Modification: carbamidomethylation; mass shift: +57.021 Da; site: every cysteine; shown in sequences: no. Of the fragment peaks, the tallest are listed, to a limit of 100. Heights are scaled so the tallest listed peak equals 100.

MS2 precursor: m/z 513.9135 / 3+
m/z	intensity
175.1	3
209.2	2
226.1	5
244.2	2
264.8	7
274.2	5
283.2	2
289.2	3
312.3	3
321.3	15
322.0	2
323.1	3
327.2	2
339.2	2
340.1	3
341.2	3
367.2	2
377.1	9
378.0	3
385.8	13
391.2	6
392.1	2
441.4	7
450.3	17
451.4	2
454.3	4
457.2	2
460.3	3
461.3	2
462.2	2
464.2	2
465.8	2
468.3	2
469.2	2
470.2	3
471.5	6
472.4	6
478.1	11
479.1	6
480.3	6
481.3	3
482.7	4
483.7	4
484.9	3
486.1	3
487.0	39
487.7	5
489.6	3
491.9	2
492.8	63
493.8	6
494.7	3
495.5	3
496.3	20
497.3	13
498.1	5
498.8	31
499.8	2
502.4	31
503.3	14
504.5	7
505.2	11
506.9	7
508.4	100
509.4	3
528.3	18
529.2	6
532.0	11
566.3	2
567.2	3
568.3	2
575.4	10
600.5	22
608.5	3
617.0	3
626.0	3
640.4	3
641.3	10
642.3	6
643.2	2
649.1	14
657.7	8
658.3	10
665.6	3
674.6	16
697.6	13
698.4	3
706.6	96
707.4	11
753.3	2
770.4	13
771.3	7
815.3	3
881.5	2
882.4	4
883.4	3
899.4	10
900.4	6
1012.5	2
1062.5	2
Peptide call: KPDHYEEIHM[Oxidation]PK
Confidence in the match: very strong, 99%
Modified residues: oxidation on M10
Formula: C68H102N18O21S
Monoisotopic mass: 1538.7188 Da
Precursor error: -0.1 ppm
Explained intensity: 33%
Bonds covered: 6 of 11
Taxon: Escherichia coli
Marked peaks:
244.2 y2
321.3 b5++ or y5++
323.1 b3-H2O
341.2 b3
385.8 y6++ or b6++
391.2 y3
392.1 y3 13C
450.3 b7++ or y7++
478.1 b4
528.3 y4
529.2 y4 13C
532.0 y8++
575.4 b9++
600.5 y9++
641.3 y5 or b5
649.1 b10++ or y10-H2O++
697.6 b11++ or y11-H2O++
706.6 y11++
770.4 y6 or b6
899.4 b7 or y7
1012.5 b8
1062.5 y8

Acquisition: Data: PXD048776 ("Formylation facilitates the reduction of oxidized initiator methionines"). The sample analysed here came from Escherichia coli. Sample details: method: C18 nanoLC, Orbitrap Fusion Lumos, positive mode, DDA CID. The peptides result from digestion with trypsin. For these spectra the fragmentation method was CID. The fragment scans are low resolution (about ±0.5 m/z).